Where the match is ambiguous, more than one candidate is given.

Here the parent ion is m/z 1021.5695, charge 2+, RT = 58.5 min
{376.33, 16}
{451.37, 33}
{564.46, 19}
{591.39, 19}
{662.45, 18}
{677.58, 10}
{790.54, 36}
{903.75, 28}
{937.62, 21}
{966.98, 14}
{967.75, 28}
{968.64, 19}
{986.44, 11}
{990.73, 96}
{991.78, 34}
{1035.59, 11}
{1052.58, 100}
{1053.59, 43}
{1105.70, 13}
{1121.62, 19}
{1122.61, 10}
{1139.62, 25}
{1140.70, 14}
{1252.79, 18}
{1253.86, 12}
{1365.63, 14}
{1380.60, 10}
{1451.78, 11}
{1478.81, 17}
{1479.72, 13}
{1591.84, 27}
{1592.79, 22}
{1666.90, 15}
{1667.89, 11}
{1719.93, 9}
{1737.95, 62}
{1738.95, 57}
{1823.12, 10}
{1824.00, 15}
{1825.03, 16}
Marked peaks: 376.33 (b(1)); 451.37 (y(1)); 564.46 (y(2)); 591.39 (b(3)); 662.45 (b(4)); 677.58 (y(3)); 790.54 (b(5)); 903.75 (y(5)); 937.62 (b(6)); 990.73 (y(6)); 991.78 (y(6) isotope); 1035.59 (b(7)-NH3); 1052.58 (b(7)); 1053.59 (b(7) isotope); 1105.70 (y(7)); 1121.62 (b(8)-H2O); 1139.62 (b(8)); 1140.70 (b(8) isotope); 1252.79 (y(8)); 1253.86 (y(8) isotope); 1365.63 (b(10)); 1451.78 (y(10)); 1478.81 (b(11)); 1479.72 (b(11) isotope); 1591.84 (b(12)); 1592.79 (b(12) isotope); 1666.90 (y(12)); 1667.89 (y(12) isotope)
Peptide: [iTRAQ8plex]-ATNAQFDSPEILK[iTRAQ8plex]
Match probability: 0.99
Molecular formula: C77[13C]14H148N22[15N]2O28; Calculated monoisotopic mass: 2041.1305 Da; Mass error: -3.0 ppm; Explained intensity: 73%; Source protein: Tubulin gamma complex component 3 (Tubgcp3, A0A8I6GLP6); Location: 635-647

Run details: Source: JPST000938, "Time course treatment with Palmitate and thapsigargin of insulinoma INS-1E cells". The material is from Rattus rattus. The sample: material: INS-1E insulinoma cells; strain: INS-1E. enzyme=trypsin. Setup: LTQ Orbitrap Velos, CID. Fragment masses are of low resolution, good to about 0.5 m/z.